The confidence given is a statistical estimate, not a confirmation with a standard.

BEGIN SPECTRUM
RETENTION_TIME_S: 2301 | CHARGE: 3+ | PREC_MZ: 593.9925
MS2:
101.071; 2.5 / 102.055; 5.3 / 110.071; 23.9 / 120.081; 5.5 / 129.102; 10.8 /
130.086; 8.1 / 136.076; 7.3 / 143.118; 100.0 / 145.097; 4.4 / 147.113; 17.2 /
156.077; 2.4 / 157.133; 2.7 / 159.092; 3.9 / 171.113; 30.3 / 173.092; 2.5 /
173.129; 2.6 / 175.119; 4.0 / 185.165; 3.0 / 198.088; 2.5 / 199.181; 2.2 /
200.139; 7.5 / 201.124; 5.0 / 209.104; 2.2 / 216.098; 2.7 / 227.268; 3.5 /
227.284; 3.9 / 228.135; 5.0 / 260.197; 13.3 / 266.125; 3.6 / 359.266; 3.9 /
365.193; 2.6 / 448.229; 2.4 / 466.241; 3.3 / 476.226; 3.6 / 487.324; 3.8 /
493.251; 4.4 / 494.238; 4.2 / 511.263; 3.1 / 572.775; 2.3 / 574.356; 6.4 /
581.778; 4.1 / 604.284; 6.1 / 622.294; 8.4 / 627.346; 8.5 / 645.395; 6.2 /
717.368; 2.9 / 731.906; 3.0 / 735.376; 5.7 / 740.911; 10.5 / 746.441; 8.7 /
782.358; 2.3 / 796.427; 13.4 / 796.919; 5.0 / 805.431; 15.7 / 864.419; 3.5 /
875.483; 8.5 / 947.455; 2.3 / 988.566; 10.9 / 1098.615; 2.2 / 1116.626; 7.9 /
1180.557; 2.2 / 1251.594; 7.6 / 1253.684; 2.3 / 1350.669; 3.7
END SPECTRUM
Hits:
#1 AVEGGLHQIETASGAVLK (confidence 99%)
PTMs: none
Elemental formula: C77H130N22O26
Calculated mass: 1778.9527 Da
Bonds covered: 14 of 17
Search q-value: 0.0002
Precursor neutral mass: 1778.956 Da
Order taken from the database: A1-V2, G4-L6
Peak annotations: 143.12 is a2, 171.11 is b2, 110.07 is imm. H, 147.11 is y1, 805.43 is y16++, 796.43 is y16-H2O++, 260.20 is y2, 988.57 is y10, 129.10 is y1-H2O, 740.91 is y15++, 746.44 is y8, 875.48 is y9, 627.35 is y12++, 130.09 is y1-NH3, 1116.63 is y11, 574.36 is y6, 645.40 is y7, 102.06 is imm. E, 228.14 is internal-GGL, 796.92 is y16-NH3++, 145.10 is internal-TA-CO, 359.27 is y3, 487.32 is y5, 1350.67 is b14, 266.13 is internal-HQ, 731.91 is y15-H2O++, 216.10 is internal-ASG, 365.19 is internal-GGLH, 101.07 is imm. Q, 198.09 is internal-ASG-H2O, 173.09 is internal-TA, 1253.68 is y12, 1098.62 is y11-H2O

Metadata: The proteins underwent trypsin digestion. Method used for fragmentation: HCD.